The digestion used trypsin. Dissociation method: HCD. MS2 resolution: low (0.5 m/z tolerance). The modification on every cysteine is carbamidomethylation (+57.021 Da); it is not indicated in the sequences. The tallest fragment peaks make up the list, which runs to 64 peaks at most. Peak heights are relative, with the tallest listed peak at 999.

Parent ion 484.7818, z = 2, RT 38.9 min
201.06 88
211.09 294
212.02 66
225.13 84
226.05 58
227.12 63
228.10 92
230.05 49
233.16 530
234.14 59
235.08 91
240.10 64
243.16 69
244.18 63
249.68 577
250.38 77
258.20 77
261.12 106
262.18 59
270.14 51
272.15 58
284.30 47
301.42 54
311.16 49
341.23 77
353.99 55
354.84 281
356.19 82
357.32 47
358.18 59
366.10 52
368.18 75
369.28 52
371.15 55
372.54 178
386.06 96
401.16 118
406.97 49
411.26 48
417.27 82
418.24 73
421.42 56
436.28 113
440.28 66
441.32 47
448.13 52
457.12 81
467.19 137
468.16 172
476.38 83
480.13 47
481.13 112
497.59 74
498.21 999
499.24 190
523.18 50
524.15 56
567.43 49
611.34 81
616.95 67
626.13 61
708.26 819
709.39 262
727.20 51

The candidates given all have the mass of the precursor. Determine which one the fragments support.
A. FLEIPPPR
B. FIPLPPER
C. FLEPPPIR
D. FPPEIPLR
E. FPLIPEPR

Candidate B, FIPLPPER. Count of matched b and y ions: 7 for A, 9 for B, 4 for C, 3 for D and 7 for E.

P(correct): 0.95
Fragment assignments:
* 233.16 = a(2)
* 243.16 = b(2)-H2O
* 249.68 = y(4)++
* 261.12 = b(2)
* 354.84 = y(6)++
* 358.18 = b(3)
* 401.16 = y(3)
* 498.21 = y(4)
* 499.24 = y(4) 13C
* 611.34 = y(5)
* 708.26 = y(6)
* 709.39 = y(6) 13C